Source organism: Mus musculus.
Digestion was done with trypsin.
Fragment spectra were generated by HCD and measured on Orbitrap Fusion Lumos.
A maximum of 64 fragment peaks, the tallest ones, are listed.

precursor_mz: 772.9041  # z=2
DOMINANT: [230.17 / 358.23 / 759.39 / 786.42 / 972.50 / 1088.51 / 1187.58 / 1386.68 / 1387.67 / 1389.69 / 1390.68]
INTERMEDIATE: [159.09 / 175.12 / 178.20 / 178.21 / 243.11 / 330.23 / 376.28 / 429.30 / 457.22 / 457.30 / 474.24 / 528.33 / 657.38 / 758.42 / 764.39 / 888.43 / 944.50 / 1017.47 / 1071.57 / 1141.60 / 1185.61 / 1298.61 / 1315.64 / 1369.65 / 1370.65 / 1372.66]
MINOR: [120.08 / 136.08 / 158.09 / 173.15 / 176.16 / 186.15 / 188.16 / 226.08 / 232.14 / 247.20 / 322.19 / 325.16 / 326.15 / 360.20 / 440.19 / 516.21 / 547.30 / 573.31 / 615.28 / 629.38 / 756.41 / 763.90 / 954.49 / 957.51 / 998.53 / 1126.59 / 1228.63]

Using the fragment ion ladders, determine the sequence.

Precursor record: m/z 772.9041 | charge 2+ | neutral mass 1543.794 Da.

y-ion ladder, read starting at the C-terminus, from H2O plus a proton (19.018):
y1 175.12: +156.10 = R
y2 232.14: +57.02 = G
y3 360.20: +128.06 = Q
y4 474.24: +114.04 = N
y5 573.31: +99.07 = V
y6 759.39: +186.08 = W
y7 888.43: +129.04 = E
y8 1017.47: +129.04 = E
y9 1088.51: +71.04 = A
y10 1187.58: +99.07 = V
Gap from the last y ion to MH+: 357.22 = Q with the terminal +229.16

Take a proton (1.007) as the start and read the b series from the N-terminus:
b1 358.23: +357.22 = Q with the terminal +229.16
b2 457.30: +99.07 = V
b3 528.33: +71.03 = A
b4 657.38: +129.05 = E
b5 786.42: +129.04 = E
b6 972.50: +186.08 = W
b7 1071.57: +99.07 = V
b8 1185.61: +114.04 = N
Gap from the last b ion to MH+ - H2O: 341.18 = an unassigned stretch

matched_peptide = (tmt)-QVAEEWVNQGR; calculated_mass = 1543.795 Da.

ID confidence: near certain, 99%
Peak annotations: 158.09 y1-NH3 | 159.09 imm. W | 175.12 y1 | 230.17 intact tag | 232.14 y2 | 243.11 int. NQ | 330.23 a1 | 358.23 b1 | 360.20 y3 | 429.30 a2 | 457.22 y4-NH3 | 457.30 b2 | 474.24 y4 | 516.21 int. AEEW | 528.33 b3 | 573.31 y5 | 629.38 a4 | 657.38 b4 | 758.42 a5 | 759.39 y6 | 763.90 prec-H2O^2+ | 764.39 prec-NH3^2+ | 786.42 b5 | 888.43 y7 | 944.50 a6 | 954.49 b6-H2O | 972.50 b6 | 1017.47 y8 | 1071.57 b7 | 1088.51 y9 | 1185.61 b8 | 1187.58 y10